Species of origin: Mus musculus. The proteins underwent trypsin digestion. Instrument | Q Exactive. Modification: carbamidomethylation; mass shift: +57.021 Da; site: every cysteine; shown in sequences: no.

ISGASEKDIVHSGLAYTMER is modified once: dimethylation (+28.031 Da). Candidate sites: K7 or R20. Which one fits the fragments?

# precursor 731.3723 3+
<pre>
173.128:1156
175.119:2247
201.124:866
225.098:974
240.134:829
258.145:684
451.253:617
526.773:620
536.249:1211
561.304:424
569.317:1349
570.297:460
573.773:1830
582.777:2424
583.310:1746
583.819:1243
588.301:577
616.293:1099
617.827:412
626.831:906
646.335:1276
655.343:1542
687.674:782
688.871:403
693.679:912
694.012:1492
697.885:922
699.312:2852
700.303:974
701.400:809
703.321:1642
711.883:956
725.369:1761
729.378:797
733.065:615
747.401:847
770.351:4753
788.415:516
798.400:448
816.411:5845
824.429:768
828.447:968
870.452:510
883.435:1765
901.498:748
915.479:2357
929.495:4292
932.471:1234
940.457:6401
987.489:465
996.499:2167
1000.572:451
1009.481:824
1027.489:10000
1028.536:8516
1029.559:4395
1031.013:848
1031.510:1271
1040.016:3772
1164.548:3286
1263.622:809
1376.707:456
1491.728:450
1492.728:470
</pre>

Putting the modification on K7 matches b8 at 816.411, y8 at 940.457 and y9 at 1027.489; putting it on R20 does not. The modification sits at K7, so the peptide is ISGASEK[+28.0313]DIVHSGLAYTMER.

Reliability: 0.90
Labelled peaks: 173.128 is a2, 175.119 is y1, 201.124 is b2, 225.098 is int. HS, 240.134 is b3-H2O, 258.145 is b3, 536.249 is y4, 573.773 is y10-H2O 2+, 582.777 is y10 2+, 583.310 is b11 2+, 617.827 is b12-H2O 2+, 626.831 is b12 2+, 646.335 is b13-H2O 2+, 655.343 is b13 2+, 693.679 is y19 3+, 694.012 is y19 3+ isotope, 699.312 is y5, 711.883 is b14 2+, 725.369 is precursor-H2O 3+, 747.401 is b15 2+, 770.351 is y6, 788.415 is a8, 798.400 is b8-H2O, 816.411 is b8, 824.429 is y14 2+, 870.452 is b17-H2O 2+, 883.435 is y7, 901.498 is a9, 929.495 is b9, 932.471 is y16 2+, 940.457 is y8, 987.489 is y18-H2O 2+, 996.499 is y18 2+, 1027.489 is y9, 1031.013 is y19-H2O 2+, 1031.510 is y19-H2O 2+ isotope, 1040.016 is y19 2+, 1164.548 is y10, 1263.622 is y11, 1376.707 is y12, 1491.728 is y13, 1492.728 is y13 isotope